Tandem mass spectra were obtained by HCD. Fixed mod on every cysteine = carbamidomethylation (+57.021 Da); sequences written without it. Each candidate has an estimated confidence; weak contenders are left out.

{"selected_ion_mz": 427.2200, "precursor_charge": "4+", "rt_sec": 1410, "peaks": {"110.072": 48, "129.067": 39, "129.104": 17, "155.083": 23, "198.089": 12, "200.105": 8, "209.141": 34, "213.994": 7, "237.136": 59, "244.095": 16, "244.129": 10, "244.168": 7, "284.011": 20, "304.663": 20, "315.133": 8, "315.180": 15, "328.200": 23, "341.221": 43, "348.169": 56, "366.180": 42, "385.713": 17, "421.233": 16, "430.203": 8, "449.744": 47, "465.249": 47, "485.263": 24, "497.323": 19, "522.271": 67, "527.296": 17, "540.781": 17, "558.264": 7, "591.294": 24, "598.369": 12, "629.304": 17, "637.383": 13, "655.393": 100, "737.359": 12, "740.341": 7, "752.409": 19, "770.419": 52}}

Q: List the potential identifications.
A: HVEVGSQAGADGTRPPK (prob. 90%)

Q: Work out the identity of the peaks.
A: 244.168 = y2 | 341.221 = y3 | 497.323 = y4 | 598.369 = y5 | 655.393 = y6 | 328.200 = y6^2 | 770.419 = y7 | 385.713 = y7^2 | 421.233 = y8^2 | 449.744 = y9^2 | 485.263 = y10^2 | 237.136 = b2 | 366.180 = b3 | 465.249 = b4 | 522.271 = b5 | 737.359 = b7 | 129.104 = y1-18 | 637.383 = y6-18 | 752.409 = y7-18 | 540.781 = y11-17^2 | 348.169 = b3-18 | 591.294 = b6-18 | 209.141 = a2 | 129.067 = int(AG) | 200.105 = int(QA) | 244.095 = int(GAD) | 244.129 = int(VGS) | 315.133 = int(AGAD) | 315.180 = int(GTR) | 110.072 = Imm-H

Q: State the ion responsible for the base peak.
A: The annotation at m/z 655.393 is y6, which stands for the last 6 residues (GTRPPK), charge 1+.